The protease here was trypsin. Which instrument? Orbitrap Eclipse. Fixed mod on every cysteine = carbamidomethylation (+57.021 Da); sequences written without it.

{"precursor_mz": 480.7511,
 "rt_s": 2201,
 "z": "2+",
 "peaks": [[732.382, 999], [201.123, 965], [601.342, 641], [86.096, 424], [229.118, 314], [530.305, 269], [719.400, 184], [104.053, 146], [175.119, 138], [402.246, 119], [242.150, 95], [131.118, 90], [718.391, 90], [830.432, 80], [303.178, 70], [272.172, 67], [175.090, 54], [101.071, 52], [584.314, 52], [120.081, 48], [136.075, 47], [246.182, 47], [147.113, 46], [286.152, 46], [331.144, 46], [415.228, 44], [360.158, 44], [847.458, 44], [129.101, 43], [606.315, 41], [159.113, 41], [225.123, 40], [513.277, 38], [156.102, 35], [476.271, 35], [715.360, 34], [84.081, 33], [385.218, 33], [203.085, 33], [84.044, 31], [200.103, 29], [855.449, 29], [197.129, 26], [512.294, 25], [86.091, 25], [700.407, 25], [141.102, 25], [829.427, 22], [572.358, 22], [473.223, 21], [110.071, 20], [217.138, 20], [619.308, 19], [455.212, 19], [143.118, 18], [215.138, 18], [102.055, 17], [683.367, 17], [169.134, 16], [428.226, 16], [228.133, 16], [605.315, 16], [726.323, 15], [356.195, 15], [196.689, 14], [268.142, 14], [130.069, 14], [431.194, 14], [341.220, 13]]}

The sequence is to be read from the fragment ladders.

Precursor record: m/z 480.7511 | charge 2+ | neutral mass 959.488 Da.

Beginning at water plus a proton (19.018), read the y ions from the C-terminus:
y1 175.119: +156.101 = R
y2 303.178: +128.059 = Q
y3 402.246: +99.068 = V
y4 530.305: +128.059 = Q
y5 601.342: +71.037 = A
y6 732.382: +131.040 = M
Beyond the last y ion, up to the whole peptide (MH+): 228.11 = a gap that could be D + L/I, or E + V, or M + P

We read the b series from the N-terminus, starting from a proton (1.007):
b2 229.118: +228.111 = a gap that could be D + L/I, or E + V, or M + P
b3 360.158: +131.040 = M
b4 431.194: +71.036 = A

So far the sequence reads [228.111]MAQVQR, with masses in place of the unread parts.

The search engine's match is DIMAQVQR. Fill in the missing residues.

DI weighs 228.111, for the gap of 228.111.
The whole peptide comes to 959.486 Da, against 959.488 measured.

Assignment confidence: high
Annotated peaks: 175.119: y1, 303.178: y2, 402.246: y3, 530.305: y4, 601.342: y5, 732.382: y6, 229.118: b2, 360.158: b3, 431.194: b4, 286.152: y2-NH3, 385.218: y3-NH3, 512.294: y4-H2O, 513.277: y4-NH3, 584.314: y5-NH3, 715.360: y6-NH3, 201.123: a2, 175.090: int MA-CO, 200.103: int AQ, 203.085: int MA, 228.133: int QV, 331.144: int MAQ, 356.195: int QVQ, 84.044: Q-NH3 immonium, 86.096: L/I immonium, 101.071: Q immonium, 104.053: M immonium